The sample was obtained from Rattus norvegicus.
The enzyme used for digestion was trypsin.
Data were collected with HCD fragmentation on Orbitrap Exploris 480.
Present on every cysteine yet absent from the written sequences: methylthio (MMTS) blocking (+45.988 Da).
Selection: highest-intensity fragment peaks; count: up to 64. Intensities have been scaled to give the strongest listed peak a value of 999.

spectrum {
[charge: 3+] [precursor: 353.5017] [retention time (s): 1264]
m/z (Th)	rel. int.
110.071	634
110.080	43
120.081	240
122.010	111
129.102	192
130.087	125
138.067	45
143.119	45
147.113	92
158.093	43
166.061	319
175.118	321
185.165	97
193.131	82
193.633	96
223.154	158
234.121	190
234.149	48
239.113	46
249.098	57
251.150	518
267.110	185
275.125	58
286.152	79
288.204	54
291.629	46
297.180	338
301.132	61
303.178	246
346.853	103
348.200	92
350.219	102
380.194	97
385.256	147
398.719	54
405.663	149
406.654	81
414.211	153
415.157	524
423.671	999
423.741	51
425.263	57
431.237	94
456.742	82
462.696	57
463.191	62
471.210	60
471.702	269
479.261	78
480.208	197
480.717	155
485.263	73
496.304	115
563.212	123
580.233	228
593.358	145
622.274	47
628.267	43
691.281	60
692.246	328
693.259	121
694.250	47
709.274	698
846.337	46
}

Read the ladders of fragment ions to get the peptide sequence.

Taking the precursor at m/z 353.5017 with its charge of 3+, we get a neutral mass of 1057.483 Da.

Reading from the C-terminal end, the y series starts at water plus a proton (19.018):
y1 175.118: +156.100 = R
y2 303.178: +128.060 = Q
y3 431.237: +128.059 = Q
y4 580.233: +148.996 = C(+45.99)
y5 709.274: +129.041 = E
y6 846.337: +137.063 = H
MH+ minus the last y ion: 212.15 = a gap that fits L/I + V (order open)

Here is the b series, read from the N-terminus and starting from a proton (1.007):
b 350.219: +349.212 = unidentified residues
b 479.261: +129.042 = E

What the steps support is {212.15}HECQQR; they leave the rest open.

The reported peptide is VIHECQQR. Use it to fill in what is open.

VI weighs 212.152, for the gap of 212.15.
Peptide mass: 1057.480 Da (calculated).

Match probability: 0.99
Peak assignments: Imm-H at 110.071 | y1-NH3 at 158.093 | y1 at 175.118 | a2 at 185.165 | internal IH-CO at 223.154 | internal HE-CO at 239.113 | internal HE-H2O at 249.098 | internal IH at 251.150 | internal HE at 267.110 | y2-NH3 at 286.152 | y2 at 303.178 | b3 at 350.219 | internal IHE at 380.194 | y3-NH3 at 414.211 | y6-NH3^2+ at 415.157 | y6^2+ at 423.671 | y3 at 431.237 | y7-H2O^2+ at 471.210 | y7-NH3^2+ at 471.702 | b4 at 479.261 | y7^2+ at 480.208 | y4-NH3 at 563.212 | y4 at 580.233 | y5-NH3 at 692.246 | y5 at 709.274 | y6 at 846.337